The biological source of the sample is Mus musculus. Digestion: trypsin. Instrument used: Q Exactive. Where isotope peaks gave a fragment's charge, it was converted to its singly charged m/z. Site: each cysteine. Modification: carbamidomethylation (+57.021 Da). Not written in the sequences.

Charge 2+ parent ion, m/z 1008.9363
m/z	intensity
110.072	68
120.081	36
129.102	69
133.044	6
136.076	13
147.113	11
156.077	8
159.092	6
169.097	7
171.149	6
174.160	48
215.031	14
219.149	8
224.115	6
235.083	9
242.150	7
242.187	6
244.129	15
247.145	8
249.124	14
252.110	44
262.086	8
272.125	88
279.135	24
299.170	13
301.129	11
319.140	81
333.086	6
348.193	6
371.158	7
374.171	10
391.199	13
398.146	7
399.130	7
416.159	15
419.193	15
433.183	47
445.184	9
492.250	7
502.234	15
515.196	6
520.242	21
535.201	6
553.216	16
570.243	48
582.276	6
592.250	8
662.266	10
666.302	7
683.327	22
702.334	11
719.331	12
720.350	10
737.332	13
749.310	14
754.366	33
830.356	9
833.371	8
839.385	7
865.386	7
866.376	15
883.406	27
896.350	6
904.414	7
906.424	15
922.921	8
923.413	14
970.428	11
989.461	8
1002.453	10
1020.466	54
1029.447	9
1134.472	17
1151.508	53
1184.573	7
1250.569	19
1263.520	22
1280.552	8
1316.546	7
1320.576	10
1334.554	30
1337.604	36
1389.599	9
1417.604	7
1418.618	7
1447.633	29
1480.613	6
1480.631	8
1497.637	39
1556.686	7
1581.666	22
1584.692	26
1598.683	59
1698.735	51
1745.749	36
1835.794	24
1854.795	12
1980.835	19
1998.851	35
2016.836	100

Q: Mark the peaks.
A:
272.13 → b3
319.14 → y2
110.07 → immonium H
1598.68 → y13
1020.47 → y8
1151.51 → y9
1698.74 → b15
570.24 → y4
433.18 → y3
252.11 → internal HN
1497.64 → y12
1745.75 → y14
120.08 → immonium F
1337.60 → y11
754.37 → y6
1334.55 → b12
1447.63 → b13
883.41 → y7
1584.69 → b14
1835.79 → b16
1581.67 → y13-NH3
683.33 → y5
1263.52 → b11
520.24 → b5
1250.57 → y10
1134.47 → b10
553.22 → y4-NH3
416.16 → y3-NH3
244.13 → a3
502.23 → b5-H2O
419.19 → b4
866.38 → b8
249.12 → internal FT
391.20 → a4
737.33 → y6-NH3
136.08 → immonium Y
301.13 → y2-H2O
1002.45 → y8-H2O
662.27 → b6-H2O
1320.58 → y11-NH3
219.15 → internal VF-CO
922.92 → y15^2+
262.09 → internal TC
247.15 → internal VF
1316.55 → b12-H2O
666.30 → y5-NH3
865.39 → y7-H2O
398.15 → internal MHE
348.19 → internal VFT
1480.61 → y12-NH3
133.04 → immonium C(cam)
224.12 → internal HN-CO

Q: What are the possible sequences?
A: GDVFTCSVMHEALHNHY
Assignment confidence: 0.99

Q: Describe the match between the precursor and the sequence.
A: The theoretical value, m/z 1008.9382, yields a relative error of -1.9 ppm.

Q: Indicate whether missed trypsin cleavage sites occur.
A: There are none.

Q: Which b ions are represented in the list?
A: b3, b4, b5, b8, b10, b11, b12, b13, b14, b15 and b16.